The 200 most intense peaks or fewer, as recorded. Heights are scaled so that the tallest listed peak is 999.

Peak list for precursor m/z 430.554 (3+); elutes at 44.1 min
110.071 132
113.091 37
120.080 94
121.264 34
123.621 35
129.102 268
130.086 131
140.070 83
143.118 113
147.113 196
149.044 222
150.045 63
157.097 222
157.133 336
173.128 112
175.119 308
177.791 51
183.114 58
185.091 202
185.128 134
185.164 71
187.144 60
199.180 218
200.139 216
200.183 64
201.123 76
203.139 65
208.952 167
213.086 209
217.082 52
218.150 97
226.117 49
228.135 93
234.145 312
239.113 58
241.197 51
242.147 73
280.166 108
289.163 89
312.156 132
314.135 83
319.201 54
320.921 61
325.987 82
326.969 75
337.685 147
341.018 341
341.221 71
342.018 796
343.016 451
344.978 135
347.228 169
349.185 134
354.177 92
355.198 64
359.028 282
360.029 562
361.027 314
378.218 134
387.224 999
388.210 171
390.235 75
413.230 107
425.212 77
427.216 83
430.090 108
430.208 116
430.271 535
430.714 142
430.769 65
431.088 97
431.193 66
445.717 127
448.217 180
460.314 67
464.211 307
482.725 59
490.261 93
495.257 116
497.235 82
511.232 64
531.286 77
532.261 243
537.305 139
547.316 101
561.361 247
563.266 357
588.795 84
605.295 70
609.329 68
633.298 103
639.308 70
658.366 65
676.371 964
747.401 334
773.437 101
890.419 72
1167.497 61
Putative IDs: {"QTAVDTHFATAK": "almost certain"}
Modifications: none
Calculated mass: 1288.6412 Da
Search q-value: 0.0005
Interpreted peaks: 110.071 H immonium, 120.080 F immonium, 129.102 y1-H2O, 130.086 y1-NH3, 147.113 y1, 200.139 y2-H2O, 201.123 y2-NH3, 213.086 b2-NH3, 218.150 y2, 319.201 y3, 337.685 y6++, 388.210 y7++, 390.235 y4, 445.717 y8++, 495.257 y9++, 497.235 b5-H2O, 537.305 y5, 563.266 b11-H2O++

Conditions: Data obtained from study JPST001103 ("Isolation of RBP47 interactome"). The sample material stems from Arabidopsis thaliana. Experimental condition: material: leaf; extract: anti-GFP immunoprecipitate, on-bead tryptic digest. The enzyme used for digestion was trypsin. MS instrument: LTQ Orbitrap.